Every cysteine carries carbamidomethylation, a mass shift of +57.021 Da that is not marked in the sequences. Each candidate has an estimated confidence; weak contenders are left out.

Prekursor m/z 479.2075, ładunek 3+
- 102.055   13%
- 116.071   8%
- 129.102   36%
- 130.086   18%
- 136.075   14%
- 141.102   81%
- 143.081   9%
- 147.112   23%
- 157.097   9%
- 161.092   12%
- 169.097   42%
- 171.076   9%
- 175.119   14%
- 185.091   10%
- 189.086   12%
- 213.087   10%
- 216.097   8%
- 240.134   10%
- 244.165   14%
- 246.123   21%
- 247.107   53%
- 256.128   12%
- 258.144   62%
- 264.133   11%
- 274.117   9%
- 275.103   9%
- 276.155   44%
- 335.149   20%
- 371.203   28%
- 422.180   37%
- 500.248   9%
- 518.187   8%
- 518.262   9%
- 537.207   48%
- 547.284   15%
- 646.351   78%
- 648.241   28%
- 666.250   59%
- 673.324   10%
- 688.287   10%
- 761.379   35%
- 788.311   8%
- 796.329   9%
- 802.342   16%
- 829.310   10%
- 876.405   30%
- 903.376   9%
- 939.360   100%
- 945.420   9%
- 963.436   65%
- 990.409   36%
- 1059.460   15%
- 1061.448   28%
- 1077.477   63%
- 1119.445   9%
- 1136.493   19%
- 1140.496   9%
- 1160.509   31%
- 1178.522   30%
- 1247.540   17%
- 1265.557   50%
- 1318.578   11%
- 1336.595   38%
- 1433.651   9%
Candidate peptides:
1) SPDPDKSTGTDCR (0.75)
2) KEEEEEEEGAEK (0.05)
3) something unlisted (0.20)
More than one sequence is compatible with the scan.
Measured neutral mass: 1434.601 Da
Ion assignments (best match):
  335.149 y(2)+
  1136.493 y(10)+
  175.119 y(1)+
  185.091 b(2)+
  796.329 y(7)+
  157.097 a(2)+

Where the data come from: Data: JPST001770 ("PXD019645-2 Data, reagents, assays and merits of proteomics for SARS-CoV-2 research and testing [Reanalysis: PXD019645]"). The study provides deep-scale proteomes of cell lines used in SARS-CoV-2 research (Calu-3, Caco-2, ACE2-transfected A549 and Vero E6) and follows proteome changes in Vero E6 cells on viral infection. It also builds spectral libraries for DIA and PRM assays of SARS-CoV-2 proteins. Enzyme used for proteolysis: trypsin. These spectra were measured on Orbitrap Fusion Lumos.